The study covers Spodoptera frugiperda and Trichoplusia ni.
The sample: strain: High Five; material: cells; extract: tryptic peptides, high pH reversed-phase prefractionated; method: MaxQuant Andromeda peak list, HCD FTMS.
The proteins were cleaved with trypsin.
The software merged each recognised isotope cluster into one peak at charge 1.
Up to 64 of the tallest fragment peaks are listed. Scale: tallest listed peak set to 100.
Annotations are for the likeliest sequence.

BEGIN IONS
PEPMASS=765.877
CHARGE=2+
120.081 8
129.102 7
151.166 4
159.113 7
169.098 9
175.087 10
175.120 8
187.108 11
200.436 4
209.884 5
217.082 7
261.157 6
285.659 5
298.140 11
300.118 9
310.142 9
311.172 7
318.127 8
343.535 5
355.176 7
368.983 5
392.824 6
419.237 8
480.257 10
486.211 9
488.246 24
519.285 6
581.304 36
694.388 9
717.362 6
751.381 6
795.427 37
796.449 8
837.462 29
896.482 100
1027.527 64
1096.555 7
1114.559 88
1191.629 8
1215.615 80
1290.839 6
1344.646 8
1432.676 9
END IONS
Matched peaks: y1+ (175.12), y4+ (480.26), y5+ (581.30), y6+ (694.39), y7+ (795.43), y8+ (896.48), y9+ (1027.53), y10+ (1114.56), y11+ (1215.62), y12+ (1344.65), b2+ (187.11), y10-H2O+ (1096.56), b2-H2O+ (169.10), b3-H2O+ (298.14), a2+ (159.11), internal SE (217.08), imm. F (120.08)
Match: VSETSMTTLTSFAR (secure, 99%)
Monoisotopic mass: 1529.7396 Da
Cleavages seen: 10 of 13
Protein: Uncharacterized protein LOC113505192 isoform X1 (LOC113505192, A0A7E5WTG3)
Protein's organism: Trichoplusia ni